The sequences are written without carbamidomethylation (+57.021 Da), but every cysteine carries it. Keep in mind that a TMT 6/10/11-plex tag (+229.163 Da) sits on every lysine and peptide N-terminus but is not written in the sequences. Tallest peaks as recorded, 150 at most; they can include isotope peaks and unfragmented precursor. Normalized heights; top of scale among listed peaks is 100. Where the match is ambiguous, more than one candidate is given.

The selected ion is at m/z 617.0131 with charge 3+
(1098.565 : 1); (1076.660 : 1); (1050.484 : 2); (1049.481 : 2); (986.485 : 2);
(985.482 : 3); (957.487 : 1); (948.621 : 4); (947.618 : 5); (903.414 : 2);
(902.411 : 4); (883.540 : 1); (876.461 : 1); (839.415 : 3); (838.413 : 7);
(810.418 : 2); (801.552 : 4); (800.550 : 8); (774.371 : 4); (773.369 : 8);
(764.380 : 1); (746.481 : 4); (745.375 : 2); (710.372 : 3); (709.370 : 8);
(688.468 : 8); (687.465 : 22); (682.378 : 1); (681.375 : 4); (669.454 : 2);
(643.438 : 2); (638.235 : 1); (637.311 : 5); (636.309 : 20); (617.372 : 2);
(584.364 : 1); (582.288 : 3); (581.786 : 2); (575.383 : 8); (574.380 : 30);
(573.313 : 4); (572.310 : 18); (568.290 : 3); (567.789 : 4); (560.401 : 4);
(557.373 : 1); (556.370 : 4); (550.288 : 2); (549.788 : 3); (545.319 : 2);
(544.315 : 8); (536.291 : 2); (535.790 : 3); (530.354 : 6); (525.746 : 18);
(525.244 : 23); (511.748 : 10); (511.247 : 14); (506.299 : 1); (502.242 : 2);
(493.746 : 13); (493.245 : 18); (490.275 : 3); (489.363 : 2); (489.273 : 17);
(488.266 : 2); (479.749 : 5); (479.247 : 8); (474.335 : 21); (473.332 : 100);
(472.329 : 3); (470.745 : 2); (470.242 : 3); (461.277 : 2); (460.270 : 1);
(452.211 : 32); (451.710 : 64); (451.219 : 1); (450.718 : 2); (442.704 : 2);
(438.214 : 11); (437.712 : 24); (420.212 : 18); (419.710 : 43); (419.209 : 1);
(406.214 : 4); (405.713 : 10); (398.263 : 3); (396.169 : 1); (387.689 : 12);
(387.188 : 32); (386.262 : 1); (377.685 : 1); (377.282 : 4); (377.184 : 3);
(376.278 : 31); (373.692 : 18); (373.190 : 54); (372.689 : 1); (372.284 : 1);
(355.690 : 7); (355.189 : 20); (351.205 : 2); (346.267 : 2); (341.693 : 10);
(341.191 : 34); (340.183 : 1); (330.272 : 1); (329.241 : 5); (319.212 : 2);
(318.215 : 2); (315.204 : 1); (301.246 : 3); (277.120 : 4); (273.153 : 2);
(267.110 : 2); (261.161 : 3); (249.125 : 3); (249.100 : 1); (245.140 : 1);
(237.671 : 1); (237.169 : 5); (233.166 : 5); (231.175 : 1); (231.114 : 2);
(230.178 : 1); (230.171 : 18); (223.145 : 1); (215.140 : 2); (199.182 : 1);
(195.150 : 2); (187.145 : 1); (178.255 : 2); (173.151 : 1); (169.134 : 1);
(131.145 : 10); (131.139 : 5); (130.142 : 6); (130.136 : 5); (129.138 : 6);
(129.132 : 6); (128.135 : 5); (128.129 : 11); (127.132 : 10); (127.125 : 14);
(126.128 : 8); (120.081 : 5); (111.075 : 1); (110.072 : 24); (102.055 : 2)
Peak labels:
mz,ion
473.332,y2
451.710,b5(2+)
452.211,b5(2+) isotope
387.188,b4(2+)
376.278,y1
574.380,y3
110.072,Imm-H
525.244,b6(2+)
687.465,y4
474.335,y2 isotope
636.309,b3
230.171,intact tag
572.310,b3-CH4SO
525.746,b6(2+) isotope
489.273,b2
127.125,reporter
387.689,b4(2+) isotope
128.129,reporter
127.132,reporter
131.145,reporter
575.383,y3 isotope
688.468,y4 isotope
773.369,b4
126.128,reporter
800.550,y5
709.370,b4-CH4SO
838.413,b5-CH4SO
129.132,reporter
130.142,reporter
129.138,reporter
329.241,b1
130.136,reporter
237.169,y2(2+)
120.081,Imm-F
947.618,y6
128.135,reporter
637.311,b3 isotope
233.166,FI-CO internal
131.139,reporter
948.621,y6 isotope
377.282,y1 isotope
801.552,y5 isotope
556.370,y3-H2O
573.313,b3-CH4SO isotope
902.411,b5
277.120,EF internal
774.371,b4 isotope
985.482,b6-CH4SO
249.125,EF-CO internal
301.246,a1
582.288,b7(2+) isotope
490.275,b2 isotope
710.372,b4-CH4SO isotope
839.415,b5-CH4SO isotope
261.161,FI internal
1049.481,b6
461.277,a2
745.375,a4
581.786,b7(2+)
102.055,Imm-E
267.110,HE internal
669.454,y4-H2O
986.485,b6-CH4SO isotope
1050.484,b6 isotope
215.140,IT internal
903.414,b5 isotope
442.704,b5-H2O(2+)
249.100,HE-H2O internal
237.671,y2(2+) isotope
557.373,y3-H2O isotope
187.145,IT-CO internal
111.075,Imm-H isotope
231.175,intact tag isotope
1076.660,y7
1098.565,b7-CH4SO
Leading candidate: VCM[Oxidation]HEFIITPK - firm, 99%
Modified residues: oxidation on M3; Chemical formula: C78[13C]8H139N17[15N]2O21S2; Precursor error: +7.1 ppm; Share of listed intensity explained: 63%; Protein: Probable glycine dehydrogenase (decarboxylating) subunit 2 (gcvPB, B8FT30); Residues: 378-388; Observed mass: 1848.017 Da

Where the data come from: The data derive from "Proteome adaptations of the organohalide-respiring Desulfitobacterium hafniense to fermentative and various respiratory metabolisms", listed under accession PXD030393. Sample: Desulfitobacterium hafniense DCB-2. The peptides come from proteins digested with trypsin. Instrument: Orbitrap Fusion Lumos; fragmentation: HCD.